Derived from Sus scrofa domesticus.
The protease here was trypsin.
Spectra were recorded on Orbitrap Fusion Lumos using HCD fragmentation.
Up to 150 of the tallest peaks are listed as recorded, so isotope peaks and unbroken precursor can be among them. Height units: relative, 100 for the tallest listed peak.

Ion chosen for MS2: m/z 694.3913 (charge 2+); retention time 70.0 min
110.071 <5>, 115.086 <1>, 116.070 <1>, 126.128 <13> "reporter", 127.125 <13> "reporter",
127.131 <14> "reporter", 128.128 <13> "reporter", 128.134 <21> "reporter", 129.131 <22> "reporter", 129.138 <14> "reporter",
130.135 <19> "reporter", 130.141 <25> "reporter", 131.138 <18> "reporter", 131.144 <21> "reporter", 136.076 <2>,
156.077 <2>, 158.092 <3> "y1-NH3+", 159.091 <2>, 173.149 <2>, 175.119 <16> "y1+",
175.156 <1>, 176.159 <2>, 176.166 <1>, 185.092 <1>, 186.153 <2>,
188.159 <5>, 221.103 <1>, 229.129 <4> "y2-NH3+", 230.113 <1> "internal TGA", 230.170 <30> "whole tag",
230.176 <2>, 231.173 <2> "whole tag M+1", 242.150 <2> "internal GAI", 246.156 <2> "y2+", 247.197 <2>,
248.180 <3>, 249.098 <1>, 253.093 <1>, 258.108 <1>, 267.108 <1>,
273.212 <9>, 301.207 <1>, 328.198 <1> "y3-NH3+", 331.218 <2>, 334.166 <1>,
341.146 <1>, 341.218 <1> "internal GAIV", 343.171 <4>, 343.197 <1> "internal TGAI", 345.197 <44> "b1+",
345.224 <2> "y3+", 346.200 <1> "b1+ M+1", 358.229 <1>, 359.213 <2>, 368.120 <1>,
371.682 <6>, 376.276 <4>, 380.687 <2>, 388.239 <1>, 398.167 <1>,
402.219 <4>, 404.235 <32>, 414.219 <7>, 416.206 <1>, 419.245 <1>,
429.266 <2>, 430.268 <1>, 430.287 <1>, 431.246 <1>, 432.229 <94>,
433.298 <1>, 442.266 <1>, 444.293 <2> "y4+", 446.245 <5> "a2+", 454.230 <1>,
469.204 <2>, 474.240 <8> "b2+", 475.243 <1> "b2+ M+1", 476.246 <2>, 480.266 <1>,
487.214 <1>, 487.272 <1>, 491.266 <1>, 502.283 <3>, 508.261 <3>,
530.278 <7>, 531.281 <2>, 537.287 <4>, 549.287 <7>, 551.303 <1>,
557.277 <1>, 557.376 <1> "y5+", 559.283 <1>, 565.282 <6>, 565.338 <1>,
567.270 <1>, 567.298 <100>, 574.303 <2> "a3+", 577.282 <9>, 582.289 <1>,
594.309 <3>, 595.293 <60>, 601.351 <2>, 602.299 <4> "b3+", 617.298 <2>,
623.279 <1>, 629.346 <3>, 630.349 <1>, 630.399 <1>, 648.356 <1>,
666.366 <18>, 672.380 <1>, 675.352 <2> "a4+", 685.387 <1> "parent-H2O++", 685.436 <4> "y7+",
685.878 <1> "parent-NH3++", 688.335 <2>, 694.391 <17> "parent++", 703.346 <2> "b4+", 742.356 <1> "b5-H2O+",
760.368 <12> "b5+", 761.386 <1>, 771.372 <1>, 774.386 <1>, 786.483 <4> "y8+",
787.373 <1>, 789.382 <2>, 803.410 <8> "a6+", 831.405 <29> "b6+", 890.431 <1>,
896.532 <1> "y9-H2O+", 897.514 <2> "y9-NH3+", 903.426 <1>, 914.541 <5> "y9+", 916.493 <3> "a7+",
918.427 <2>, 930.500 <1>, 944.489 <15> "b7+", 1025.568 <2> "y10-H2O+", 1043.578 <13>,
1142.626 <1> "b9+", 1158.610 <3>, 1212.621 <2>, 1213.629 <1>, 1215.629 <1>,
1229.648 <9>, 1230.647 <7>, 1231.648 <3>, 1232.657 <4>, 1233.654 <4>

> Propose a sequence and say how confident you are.
(+229.16)-DEQTGAIVVAR, 99%

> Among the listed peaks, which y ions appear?
y1, y2, y3, y4, y5, y7, y8 and y9.

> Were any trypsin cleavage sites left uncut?
There are none.

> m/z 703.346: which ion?
The signal at m/z 703.346 corresponds to b4+, namely the first 4 residues (DEQT), charge 1+.

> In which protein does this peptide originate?
MAGUK p55 subfamily member 7 (MPP7, A0A8D0Q0D9), residues 310 to 320 (shared; other genes: 11).